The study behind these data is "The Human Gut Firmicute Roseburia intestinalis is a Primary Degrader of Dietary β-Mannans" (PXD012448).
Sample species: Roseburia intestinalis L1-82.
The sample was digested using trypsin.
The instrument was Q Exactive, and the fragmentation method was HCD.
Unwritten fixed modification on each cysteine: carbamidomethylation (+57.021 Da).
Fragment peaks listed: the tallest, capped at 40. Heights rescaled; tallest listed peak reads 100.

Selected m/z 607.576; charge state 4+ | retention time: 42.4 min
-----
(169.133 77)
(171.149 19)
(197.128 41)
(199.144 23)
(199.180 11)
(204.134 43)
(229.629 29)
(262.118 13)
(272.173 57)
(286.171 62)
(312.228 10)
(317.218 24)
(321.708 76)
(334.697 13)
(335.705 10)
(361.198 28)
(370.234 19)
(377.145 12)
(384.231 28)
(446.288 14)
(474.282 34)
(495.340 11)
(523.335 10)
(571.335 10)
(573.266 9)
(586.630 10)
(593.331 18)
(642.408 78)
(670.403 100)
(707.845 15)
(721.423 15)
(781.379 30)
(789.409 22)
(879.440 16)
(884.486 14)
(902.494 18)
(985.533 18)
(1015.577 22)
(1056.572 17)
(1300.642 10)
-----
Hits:
#1 FGRLPVPVFNDEATYKFEIGK [99%]
Modifications: none
Calculated mass: 2426.2634 Da
Share of listed intensity explained: 69%
Backbone bonds with an ion: 15 of 20
Protein match: 1-deoxy-D-xylulose-5-phosphate synthase (dxs_1, C7GFA2)
Measured neutral mass: 2426.275 Da
Order taken from the database: F1-R3, D11-E12, F17-E18, G20-K21
Assignments:
204.13,y2
317.22,y3
593.33,y5
721.42,y6
884.49,y7
985.53,y8
1056.57,y9
1300.64,y11
707.85,y12^2
781.38,y13^2
879.44,y15^2
586.63,y15^3
361.20,b3
474.28,b4
571.34,b5
286.17,b5^2
670.40,b6
335.71,b6^2
384.23,b7^2
446.29,a4
642.41,a6
169.13,int. PV-28
197.13,int. PV
262.12,int. FN
377.15,int. FND
573.27,int. PVFND
Probable second peptide in the scan: VVLIDTDIGLR, charge 2, m/z 607.36; its peaks: b2 199.14, b3 312.23, y7 789.41, y8 902.49, y9 1015.58